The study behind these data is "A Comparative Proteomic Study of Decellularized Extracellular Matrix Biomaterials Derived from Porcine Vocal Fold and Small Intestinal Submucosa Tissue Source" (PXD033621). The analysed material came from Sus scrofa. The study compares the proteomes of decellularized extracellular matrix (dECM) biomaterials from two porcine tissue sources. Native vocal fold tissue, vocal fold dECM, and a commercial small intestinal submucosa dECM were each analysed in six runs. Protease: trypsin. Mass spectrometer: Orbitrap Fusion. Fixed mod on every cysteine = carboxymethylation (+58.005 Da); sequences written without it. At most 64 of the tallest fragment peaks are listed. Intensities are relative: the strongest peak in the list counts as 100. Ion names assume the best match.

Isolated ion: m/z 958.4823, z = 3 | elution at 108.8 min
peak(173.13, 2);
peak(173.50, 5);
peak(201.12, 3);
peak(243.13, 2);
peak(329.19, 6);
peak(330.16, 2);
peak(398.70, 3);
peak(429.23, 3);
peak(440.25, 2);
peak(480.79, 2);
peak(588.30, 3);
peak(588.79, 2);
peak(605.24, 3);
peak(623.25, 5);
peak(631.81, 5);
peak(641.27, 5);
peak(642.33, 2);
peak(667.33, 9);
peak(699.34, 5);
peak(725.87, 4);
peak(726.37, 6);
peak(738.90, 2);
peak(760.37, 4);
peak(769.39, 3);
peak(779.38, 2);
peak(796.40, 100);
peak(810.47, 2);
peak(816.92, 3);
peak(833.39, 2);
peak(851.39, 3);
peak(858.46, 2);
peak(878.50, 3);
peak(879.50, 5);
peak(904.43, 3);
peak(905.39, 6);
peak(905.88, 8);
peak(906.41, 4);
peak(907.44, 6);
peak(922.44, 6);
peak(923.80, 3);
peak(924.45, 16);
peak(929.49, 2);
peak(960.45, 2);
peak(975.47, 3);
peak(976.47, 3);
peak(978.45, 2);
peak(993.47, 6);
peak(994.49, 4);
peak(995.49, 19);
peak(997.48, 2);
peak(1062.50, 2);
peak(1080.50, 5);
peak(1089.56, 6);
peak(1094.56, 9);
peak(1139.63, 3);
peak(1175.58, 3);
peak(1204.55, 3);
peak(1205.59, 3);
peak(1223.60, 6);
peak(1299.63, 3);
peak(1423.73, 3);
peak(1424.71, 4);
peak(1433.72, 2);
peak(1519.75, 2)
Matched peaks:
- 796.40: y8
- 995.49: y10
- 924.45: y9
- 1094.56: y11
- 907.44: y9-NH3
- 922.44: b9
- 1223.60: y12
- 329.19: y3
- 993.47: b10
- 623.25: b6-H2O
- 641.27: b6
- 699.34: y7
- 1080.50: b11
- 398.70: y8^2+
- 1423.73: y14
- 1175.58: b12-H2O
- 429.23: int. VSLE
- 1205.59: y12-H2O
- 851.39: b8
- 904.43: b9-H2O
- 975.47: b10-H2O
- 976.47: b10-H2O isotope
- 201.12: int. SI
- 330.16: int. SLE
- 978.45: y10-NH3
- 1519.75: b16-H2O
- 243.13: int. LE
- 1062.50: b11-H2O
- 440.25: int. PLAAS
- 779.38: y8-NH3
- 833.39: b8-H2O
- 173.13: int. SI-CO
Putative IDs:
1. ATFSSM[+15.9949]PLAASISAVSLEVAQPGPSEGPR | 0.99
Monoisotopic mass: 2872.4277 Da | Precursor error: -0.9 ppm | Matched intensity: 67% | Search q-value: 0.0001 | Observed mass: 2872.425 Da